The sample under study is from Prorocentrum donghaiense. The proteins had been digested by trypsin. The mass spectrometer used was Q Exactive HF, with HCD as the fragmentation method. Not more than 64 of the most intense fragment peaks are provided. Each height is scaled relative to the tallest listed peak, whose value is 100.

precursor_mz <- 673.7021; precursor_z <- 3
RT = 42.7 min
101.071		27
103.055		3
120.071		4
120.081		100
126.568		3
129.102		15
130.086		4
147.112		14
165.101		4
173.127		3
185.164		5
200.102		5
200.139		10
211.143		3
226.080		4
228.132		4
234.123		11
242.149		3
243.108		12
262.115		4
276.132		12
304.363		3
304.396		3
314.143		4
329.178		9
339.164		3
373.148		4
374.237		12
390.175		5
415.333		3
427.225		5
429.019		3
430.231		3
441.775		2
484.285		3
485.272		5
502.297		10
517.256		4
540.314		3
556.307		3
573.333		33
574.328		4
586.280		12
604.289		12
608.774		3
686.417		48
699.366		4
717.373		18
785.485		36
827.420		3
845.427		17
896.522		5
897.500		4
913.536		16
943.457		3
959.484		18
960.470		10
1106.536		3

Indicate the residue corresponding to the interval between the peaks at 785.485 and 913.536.
Measured gap 128.051 versus residue mass 128.059: a match to glutamine (Q).

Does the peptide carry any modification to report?
None.

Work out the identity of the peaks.
101.07: Q immonium, 120.08: F immonium, 129.10: y1-H2O, 130.09: y1-NH3, 147.11: y1, 200.10: AQ internal, 200.14: b2, 228.13: QV internal, 234.12: NF-CO internal, 242.15: LQ internal, 243.11: QN internal, 262.12: NF internal, 276.13: FQ internal, 314.14: AQN internal, 329.18: b3, 374.24: y3, 390.18: QNF internal, 427.23: LAQN internal, 430.23: b4, 484.29: y4-H2O, 485.27: y4-NH3, 502.30: y4, 517.26: b5, 556.31: y5-NH3, 573.33: y5, 586.28: b6-H2O, 604.29: b6, 686.42: y6, 699.37: b7-H2O, 717.37: b7, 785.49: y7, 827.42: b8-H2O, 845.43: b8, 896.52: y8-NH3, 913.54: y8, 959.48: b9, 1106.54: b10

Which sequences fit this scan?
1) KAETSSLQNFQVLAQNLK (prob. 0.99)

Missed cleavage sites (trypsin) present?
The sequence shows 1: after K1.

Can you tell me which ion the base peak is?
Identity of m/z 120.081: F immonium - the immonium ion of phenylalanine.

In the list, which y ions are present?
y1, y3, y4, y5, y6, y7 and y8.

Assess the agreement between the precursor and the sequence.
Against the calculated m/z of 673.7005, the error is +2.4 ppm.